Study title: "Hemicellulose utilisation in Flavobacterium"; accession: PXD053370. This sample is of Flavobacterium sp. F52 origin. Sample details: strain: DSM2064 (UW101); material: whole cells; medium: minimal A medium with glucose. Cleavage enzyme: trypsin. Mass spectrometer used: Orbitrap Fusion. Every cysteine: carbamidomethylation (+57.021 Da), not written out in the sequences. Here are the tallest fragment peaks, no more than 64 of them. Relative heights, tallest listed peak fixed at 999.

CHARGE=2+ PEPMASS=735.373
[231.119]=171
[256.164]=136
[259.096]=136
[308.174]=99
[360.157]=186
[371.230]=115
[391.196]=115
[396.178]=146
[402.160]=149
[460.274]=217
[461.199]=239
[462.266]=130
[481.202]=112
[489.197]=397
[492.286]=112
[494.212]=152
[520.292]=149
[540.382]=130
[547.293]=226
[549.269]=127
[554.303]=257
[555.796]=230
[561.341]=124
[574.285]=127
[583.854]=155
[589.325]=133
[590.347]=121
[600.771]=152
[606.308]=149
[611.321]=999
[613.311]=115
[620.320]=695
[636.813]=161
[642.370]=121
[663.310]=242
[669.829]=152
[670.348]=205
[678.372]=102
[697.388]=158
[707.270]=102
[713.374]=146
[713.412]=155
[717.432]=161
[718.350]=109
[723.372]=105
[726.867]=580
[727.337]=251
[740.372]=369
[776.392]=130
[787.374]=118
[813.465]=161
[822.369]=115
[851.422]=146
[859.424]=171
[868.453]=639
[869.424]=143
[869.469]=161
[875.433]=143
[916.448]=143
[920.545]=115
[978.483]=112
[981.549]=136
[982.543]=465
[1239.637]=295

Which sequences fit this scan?
MVEEIKEGIHER
P(correct): 99%
Other candidates: n/a

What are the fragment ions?
- 231.119: b2
- 308.174: internal-GIH
- 360.157: b3
- 371.230: internal-EIK
- 489.197: b4
- 547.293: y9-NH3++
- 554.303: y4
- 555.796: y9++
- 611.321: y5
- 620.320: y10++
- 726.867: parent-NH3++
- 740.372: y6
- 851.422: y7-NH3
- 859.424: b7
- 868.453: y7
- 916.448: b8
- 981.549: y8
- 1239.637: y10

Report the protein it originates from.
Cysteine protease YraA (yraA, A0AAC9D3U3, Flavobacterium anhuiense), residues 168 to 179; number of other genes with the same peptide: 2.

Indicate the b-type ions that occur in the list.
b2, b3, b4, b7 and b8.

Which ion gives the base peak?
The peak at m/z 611.321 is the ion y5, which here means the last 5 residues (GIHER), charge 1+.

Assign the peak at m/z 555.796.
What appears at m/z 555.796 is y9++, namely the last 9 residues (EIKEGIHER), charge 2+.